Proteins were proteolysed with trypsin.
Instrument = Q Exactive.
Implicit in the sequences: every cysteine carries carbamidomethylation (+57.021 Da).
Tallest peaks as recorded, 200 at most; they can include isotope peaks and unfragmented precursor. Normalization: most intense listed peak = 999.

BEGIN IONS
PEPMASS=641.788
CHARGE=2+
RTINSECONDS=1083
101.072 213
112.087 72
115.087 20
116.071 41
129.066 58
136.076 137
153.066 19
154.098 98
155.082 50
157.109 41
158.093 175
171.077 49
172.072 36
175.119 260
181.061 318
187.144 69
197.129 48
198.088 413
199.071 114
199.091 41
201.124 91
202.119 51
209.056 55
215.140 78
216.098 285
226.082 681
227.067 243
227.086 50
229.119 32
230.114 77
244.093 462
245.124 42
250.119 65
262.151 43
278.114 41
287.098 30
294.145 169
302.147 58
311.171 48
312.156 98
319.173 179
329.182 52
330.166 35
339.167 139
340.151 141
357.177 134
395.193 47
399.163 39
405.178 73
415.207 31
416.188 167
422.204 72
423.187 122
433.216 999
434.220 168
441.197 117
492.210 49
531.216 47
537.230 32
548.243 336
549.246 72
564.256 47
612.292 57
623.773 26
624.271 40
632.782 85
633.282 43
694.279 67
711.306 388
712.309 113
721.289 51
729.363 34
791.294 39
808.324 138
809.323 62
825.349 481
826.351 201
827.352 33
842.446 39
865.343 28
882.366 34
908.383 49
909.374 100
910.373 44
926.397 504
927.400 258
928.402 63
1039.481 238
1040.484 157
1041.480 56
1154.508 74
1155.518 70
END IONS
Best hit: QDLTNYDNGSR
Probability correct: 99%
Other possibilities: none
Modifications: none
Monoisotopic mass: 1281.5586 Da
Intensity explained: 79%
Cleavages seen: 10 of 10
Order not fixed by the main ion series: none
Explained peaks:
ion	m/z
a1+	101.07
R-NH3 immonium	112.09
Y immonium	136.08
y1-H2O+	157.11
y1-NH3+	158.09
int. NG	172.07
y1+	175.12
int. LT-CO	187.14
int. LT-H2O	197.13
int. DL-CO	201.12
int. LT	215.14
a2+	216.10
b2-H2O+	226.08
b2-NH3+	227.07
b2-H2O+ iso1	227.09
int. DL	229.12
b2+	244.09
y2-NH3+	245.12
int. NY-CO	250.12
y2+	262.15
int. NY	278.11
int. DNG	287.10
y3-NH3+	302.15
int. DLT-H2O	312.16
y3+	319.17
a3+	329.18
int. DLT	330.17
b3-H2O+	339.17
b3-NH3+	340.15
b3+	357.18
y4-H2O+	415.21
y4-NH3+	416.19
y4+	433.22
y4+ iso1	434.22
b4-NH3+	441.20
y5-NH3+	531.22
y5+	548.24
y5+ iso1	549.25
p-H2O++	632.78
p-H2O++ iso1	633.28
y6-NH3+	694.28
y6+	711.31
y6+ iso1	712.31
y7-NH3+	808.32
y7-NH3+ iso1	809.32
y7+	825.35
y7+ iso1	826.35
y7+ iso2	827.35
y8-H2O+	908.38
y8-NH3+	909.37
y8-NH3+ iso1	910.37
y8+	926.40
y8+ iso1	927.40
y8+ iso2	928.40
y9+	1039.48
y9+ iso1	1040.48
y9+ iso2	1041.48
y10+	1154.51
y10+ iso1	1155.52